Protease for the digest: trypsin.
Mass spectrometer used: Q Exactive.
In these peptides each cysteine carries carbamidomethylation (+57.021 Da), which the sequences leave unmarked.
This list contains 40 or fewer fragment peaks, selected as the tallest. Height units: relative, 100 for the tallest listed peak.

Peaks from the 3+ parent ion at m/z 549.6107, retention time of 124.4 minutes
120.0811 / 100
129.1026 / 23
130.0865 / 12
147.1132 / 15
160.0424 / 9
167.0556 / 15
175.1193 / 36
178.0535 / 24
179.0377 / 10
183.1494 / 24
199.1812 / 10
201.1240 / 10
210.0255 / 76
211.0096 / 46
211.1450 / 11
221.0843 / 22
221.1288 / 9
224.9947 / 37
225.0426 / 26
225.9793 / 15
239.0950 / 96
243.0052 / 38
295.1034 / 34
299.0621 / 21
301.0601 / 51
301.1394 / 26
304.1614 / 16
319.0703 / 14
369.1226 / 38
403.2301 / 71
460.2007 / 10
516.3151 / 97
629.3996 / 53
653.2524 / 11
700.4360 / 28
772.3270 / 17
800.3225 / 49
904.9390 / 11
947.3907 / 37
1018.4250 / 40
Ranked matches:
- DIDHDGFFALLVER | near certain
Molecular formula: C75H111N19O23 | Calculated monoisotopic mass: 1645.8100 Da | Precursor error: +0.2 ppm | Backbone bonds with an ion: 8 of 13 | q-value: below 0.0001 | Order taken from the database: D1-G6
Fragment ions: imm. F = 120.08; y1 = 175.12; a2 = 201.12; y2 = 304.16; y3 = 403.23; y4 = 516.32; y5 = 629.40; b6 = 653.25; y6 = 700.44; a7 = 772.33; b7 = 800.32; b8 = 947.39; b9 = 1018.43